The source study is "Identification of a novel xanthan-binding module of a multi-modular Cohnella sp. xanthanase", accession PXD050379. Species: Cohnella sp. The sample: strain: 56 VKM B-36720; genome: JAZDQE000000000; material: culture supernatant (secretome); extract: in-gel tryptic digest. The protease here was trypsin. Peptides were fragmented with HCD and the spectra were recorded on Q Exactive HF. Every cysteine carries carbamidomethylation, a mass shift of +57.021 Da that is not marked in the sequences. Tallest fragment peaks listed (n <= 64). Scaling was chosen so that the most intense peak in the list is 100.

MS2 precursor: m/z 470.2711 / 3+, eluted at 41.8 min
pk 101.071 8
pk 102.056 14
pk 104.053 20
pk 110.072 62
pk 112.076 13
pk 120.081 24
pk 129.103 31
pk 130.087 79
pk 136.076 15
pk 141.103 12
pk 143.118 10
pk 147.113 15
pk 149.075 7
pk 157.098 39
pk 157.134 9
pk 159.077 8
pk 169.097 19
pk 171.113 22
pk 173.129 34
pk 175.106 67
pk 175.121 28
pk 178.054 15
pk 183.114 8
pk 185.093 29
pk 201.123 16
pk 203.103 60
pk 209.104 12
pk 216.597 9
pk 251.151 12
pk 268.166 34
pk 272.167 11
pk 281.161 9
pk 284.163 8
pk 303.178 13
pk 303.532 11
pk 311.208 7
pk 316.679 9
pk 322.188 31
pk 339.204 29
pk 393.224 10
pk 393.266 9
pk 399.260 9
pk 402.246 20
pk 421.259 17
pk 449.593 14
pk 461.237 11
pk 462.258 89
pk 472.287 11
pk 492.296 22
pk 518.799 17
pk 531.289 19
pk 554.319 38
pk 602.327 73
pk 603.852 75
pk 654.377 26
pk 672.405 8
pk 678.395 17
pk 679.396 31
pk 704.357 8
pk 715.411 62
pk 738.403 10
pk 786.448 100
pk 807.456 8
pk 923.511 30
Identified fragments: 175.121 is y1, 303.178 is y2, 402.246 is y3, 531.289 is y4, 602.327 is y5, 715.411 is y6, 786.448 is y7, 923.511 is y8, 462.258 is y8++, 518.799 is y9++, 554.319 is y10++, 603.852 is y11++, 654.377 is y12++, 203.103 is b2, 185.093 is b2-H2O, 284.163 is b3-H2O, 175.106 is a2, 143.118 is internal-VA-CO, 171.113 is internal-VA, 173.129 is internal-TV-CO, 183.114 is internal-TV-H2O, 201.123 is internal-TV, 209.104 is internal-HA, 251.151 is internal-LH, 322.188 is internal-ALH, 393.224 is internal-ALHA, 421.259 is internal-VALH, 101.071 is Imm-Q, 102.056 is Imm-E, 110.072 is Imm-H
Proposed peptides:
1. TTVALHAIAEVQR (confidence 99%)
PTMs: none
Molecular formula: C61H105N19O19
Mass error: +5.7 ppm
Matched intensity: 64%
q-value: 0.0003
From protein: Protein RecA (recA, A0ABT6TJW0)
Residues: 71-83